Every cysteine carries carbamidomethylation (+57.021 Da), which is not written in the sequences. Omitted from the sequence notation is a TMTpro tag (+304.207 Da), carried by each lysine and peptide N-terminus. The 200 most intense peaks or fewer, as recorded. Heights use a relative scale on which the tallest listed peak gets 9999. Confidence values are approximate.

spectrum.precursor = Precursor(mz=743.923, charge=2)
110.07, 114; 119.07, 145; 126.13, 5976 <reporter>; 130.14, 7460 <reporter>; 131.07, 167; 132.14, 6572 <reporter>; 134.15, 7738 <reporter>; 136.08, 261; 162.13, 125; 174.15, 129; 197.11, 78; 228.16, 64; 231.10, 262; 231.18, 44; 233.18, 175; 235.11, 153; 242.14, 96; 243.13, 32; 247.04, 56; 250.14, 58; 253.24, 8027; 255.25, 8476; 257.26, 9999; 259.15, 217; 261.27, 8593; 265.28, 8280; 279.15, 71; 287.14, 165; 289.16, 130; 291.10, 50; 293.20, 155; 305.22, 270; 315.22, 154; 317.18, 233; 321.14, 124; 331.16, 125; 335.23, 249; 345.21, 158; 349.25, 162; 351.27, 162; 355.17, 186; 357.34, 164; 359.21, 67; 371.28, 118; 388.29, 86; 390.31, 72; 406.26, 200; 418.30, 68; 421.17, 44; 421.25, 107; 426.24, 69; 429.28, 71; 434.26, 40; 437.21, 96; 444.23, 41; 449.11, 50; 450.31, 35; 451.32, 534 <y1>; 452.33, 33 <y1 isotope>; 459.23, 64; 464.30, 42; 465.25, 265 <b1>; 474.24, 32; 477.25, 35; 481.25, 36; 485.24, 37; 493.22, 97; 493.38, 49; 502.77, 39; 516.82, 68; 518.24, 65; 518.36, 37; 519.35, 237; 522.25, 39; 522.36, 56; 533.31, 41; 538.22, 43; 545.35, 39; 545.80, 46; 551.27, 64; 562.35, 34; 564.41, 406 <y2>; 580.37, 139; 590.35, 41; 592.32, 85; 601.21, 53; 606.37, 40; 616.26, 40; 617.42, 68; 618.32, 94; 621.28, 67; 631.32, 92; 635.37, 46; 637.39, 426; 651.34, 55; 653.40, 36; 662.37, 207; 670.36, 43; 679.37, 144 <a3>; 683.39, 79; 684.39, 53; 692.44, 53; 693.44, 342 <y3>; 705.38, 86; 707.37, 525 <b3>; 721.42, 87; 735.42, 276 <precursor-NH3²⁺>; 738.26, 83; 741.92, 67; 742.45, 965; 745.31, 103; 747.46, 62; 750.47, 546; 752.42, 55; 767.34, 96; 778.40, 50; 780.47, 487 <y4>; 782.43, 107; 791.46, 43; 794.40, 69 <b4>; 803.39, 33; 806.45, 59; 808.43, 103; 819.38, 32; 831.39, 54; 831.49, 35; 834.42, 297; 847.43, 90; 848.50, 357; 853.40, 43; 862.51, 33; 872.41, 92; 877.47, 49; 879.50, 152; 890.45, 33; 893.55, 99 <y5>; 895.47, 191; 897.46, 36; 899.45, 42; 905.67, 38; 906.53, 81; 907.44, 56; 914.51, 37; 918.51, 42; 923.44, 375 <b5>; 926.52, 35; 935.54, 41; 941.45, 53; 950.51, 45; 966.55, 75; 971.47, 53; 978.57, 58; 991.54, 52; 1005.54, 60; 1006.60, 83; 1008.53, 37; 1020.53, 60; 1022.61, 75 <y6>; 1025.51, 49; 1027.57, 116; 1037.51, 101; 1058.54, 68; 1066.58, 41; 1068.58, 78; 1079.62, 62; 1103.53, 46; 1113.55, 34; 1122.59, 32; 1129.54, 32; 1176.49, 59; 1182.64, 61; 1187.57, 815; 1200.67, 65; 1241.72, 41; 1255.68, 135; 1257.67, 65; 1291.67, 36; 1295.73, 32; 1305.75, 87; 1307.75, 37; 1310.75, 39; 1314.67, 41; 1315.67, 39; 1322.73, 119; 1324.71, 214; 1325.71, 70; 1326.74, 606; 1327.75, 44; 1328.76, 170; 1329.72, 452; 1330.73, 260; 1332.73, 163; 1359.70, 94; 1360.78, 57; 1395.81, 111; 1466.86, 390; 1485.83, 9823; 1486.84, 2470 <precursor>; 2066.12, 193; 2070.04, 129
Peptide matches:
  CEISELK - fairly high, 90%
PTMs: only the fixed ones | Chemical formula: C52[13C]14H113N11[15N]4O20S | Calculated monoisotopic mass: 1485.8358 Da | Share of listed intensity explained: 32% | Backbone bonds with an ion: 6 of 6 | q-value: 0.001 | Neutral mass: 1485.831 Da

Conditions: Material from Cricetulus griseus was analysed. Sample details: run type: fraction series; strain: CHO-K1 GS; material: cells; extract: tryptic peptides, high pH reversed-phase fraction; fraction: fraction 2. The peptides result from digestion with trypsin. The instrument used was timsTOF Pro.